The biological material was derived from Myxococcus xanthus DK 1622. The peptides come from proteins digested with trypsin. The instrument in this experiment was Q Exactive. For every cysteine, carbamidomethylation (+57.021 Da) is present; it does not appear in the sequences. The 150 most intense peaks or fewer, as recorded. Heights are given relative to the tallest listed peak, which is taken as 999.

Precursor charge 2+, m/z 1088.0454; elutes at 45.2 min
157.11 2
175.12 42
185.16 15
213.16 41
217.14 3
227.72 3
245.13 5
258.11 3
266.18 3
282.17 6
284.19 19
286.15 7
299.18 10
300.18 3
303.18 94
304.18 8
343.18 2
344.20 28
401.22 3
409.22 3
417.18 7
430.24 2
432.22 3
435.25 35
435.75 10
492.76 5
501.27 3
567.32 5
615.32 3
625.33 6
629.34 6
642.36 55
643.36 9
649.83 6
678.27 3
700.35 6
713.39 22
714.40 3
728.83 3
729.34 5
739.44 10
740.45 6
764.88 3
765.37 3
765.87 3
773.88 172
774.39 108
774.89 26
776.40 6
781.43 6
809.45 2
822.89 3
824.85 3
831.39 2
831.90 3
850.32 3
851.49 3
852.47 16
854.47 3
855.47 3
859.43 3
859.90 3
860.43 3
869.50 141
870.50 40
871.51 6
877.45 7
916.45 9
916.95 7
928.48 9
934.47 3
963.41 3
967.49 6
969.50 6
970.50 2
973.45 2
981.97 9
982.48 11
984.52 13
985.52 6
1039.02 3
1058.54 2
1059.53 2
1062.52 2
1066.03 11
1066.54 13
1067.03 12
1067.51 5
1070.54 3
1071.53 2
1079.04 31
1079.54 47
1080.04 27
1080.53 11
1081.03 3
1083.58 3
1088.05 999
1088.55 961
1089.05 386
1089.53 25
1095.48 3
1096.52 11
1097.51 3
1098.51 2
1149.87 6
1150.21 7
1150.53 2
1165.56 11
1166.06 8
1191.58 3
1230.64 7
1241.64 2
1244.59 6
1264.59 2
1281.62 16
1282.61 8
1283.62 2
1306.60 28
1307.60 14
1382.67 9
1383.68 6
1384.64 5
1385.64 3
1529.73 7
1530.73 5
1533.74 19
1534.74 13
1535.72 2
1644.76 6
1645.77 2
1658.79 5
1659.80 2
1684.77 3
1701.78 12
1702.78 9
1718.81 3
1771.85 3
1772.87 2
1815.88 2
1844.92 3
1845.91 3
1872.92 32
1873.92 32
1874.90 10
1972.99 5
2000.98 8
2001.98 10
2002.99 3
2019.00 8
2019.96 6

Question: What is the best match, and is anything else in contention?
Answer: VLMLGDFTGQEDARPLEQR (prob. 0.99)

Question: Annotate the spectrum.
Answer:
| m/z | ion |
|---|---|
| 175.12 | y1 |
| 303.18 | y2 |
| 432.22 | y3 |
| 642.36 | y5 |
| 869.50 | y7 |
| 984.52 | y8 |
| 649.83 | y11^2 |
| 700.35 | y12^2 |
| 773.88 | y13^2 |
| 831.39 | y14^2 |
| 1718.81 | y15 |
| 859.90 | y15^2 |
| 916.45 | y16^2 |
| 981.97 | y17^2 |
| 213.16 | b2 |
| 344.20 | b3 |
| 629.34 | b6 |
| 776.40 | b7 |
| 877.45 | b8 |
| 934.47 | b9 |
| 1062.52 | b10 |
| 1191.58 | b11 |
| 1306.60 | b12 |
| 1533.74 | b14 |
| 1872.92 | b17 |
| 2000.98 | b18 |
| 157.11 | y1-H2O |
| 286.15 | y2-NH3 |
| 625.33 | y5-NH3 |
| 781.43 | y6-NH3 |
| 851.49 | y7-H2O |
| 852.47 | y7-NH3 |
| 967.49 | y8-NH3 |
| 1281.62 | y11-NH3 |
| 1382.67 | y12-NH3 |
| 1529.73 | y13-NH3 |
| 764.88 | y13-H2O^2 |
| 1644.76 | y14-NH3 |
| 822.89 | y14-NH3^2 |
| 1701.78 | y15-NH3 |
| 973.45 | y17-NH3^2 |
| 859.43 | b8-H2O |
| 185.16 | a2 |
| 1844.92 | a17 |
| 1972.99 | a18 |
| 1079.04 | precursor-H2O^2 |
| 1079.54 | precursor-NH3^2 |
| 1088.05 | precursor^2 |
| 217.14 | LM-CO internal |
| 245.13 | LM internal |
| 258.11 | QE internal |
| 417.18 | MLGD internal |
| 304.18 | y2 iso1 |
| 643.36 | y5 iso1 |
| 765.37 | y13-H2O^2 iso1 |
| 765.87 | y13-H2O^2 iso2 |
| 774.39 | y13^2 iso1 |
| 774.89 | y13^2 iso2 |
| 831.90 | y14^2 iso1 |
| 870.50 | y7 iso1 |
| 871.51 | y7 iso2 |
| 916.95 | y16^2 iso1 |
| 982.48 | y17^2 iso1 |
| 985.52 | y8 iso1 |
| 1080.04 | precursor-NH3^2 iso1 |
| 1080.53 | precursor-NH3^2 iso2 |
| 1081.03 | precursor-NH3^2 iso3 |
| 1088.55 | precursor^2 iso1 |
| 1089.05 | precursor^2 iso2 |
| 1282.61 | y11-NH3 iso1 |
| 1283.62 | y11-NH3 iso2 |
| 1307.60 | b12 iso1 |
| 1383.68 | y12-NH3 iso1 |
| 1530.73 | y13-NH3 iso1 |
| 1534.74 | b14 iso1 |
| 1645.77 | y14-NH3 iso1 |
| 1702.78 | y15-NH3 iso1 |
| 1845.91 | a17 iso1 |
| 1873.92 | b17 iso1 |
| 2001.98 | b18 iso1 |
| 2002.99 | b18 iso2 |

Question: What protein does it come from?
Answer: Type VI secretion system-associated protein (MXAN_4807, Q1D305), residues 34 to 52.

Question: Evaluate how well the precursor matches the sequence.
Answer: That is an error of -1.3 ppm, since the calculated m/z is 1088.0468.

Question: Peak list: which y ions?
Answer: y1, y2, y3, y5, y7, y8, y11, y12, y13, y14, y15, y16 and y17.

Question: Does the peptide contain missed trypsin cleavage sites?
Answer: Missed sites: 0.